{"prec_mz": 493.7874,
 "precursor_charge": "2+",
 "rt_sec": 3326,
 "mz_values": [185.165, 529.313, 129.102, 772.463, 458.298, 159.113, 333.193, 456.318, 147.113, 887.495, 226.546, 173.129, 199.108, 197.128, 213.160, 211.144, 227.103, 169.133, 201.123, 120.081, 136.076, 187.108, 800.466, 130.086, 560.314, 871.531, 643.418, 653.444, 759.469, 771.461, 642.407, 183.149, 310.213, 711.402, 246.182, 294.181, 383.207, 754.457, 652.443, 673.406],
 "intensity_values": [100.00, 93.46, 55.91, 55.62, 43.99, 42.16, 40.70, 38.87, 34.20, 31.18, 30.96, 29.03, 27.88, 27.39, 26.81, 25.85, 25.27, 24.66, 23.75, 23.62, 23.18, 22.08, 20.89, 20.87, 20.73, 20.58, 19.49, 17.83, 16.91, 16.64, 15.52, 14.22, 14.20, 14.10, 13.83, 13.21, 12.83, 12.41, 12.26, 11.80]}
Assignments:
147.113: y1 +K
333.193: y2 +W
529.313: y4 +PV
642.407: y5 +I
800.466: y7 +SA
887.495: y8 +S
187.108: b2 +VS
129.102: y1-H2O
130.086: y1-NH3
159.113: a2
310.213: int(IPV)
383.207: int(PVW)
Likeliest peptide: VSSAIPVWK
Reliability: very strong
Monoisotopic mass: 985.5597 Da | Error: +0.6 ppm | Protein: Uncharacterized protein (Ferpe_1455, H9UDD1) | Organism: Fervidobacterium pennivorans | Precursor neutral mass: 985.560 Da | Order taken from the database: S3-A4, P6-V7

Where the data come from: This sample is of Fervidobacterium pennivorans DSM 9078 origin. The sample: strain: DSM 9078; genome: CP003260. Protease for the digest: trypsin. Spectrometer: Orbitrap Exploris 480.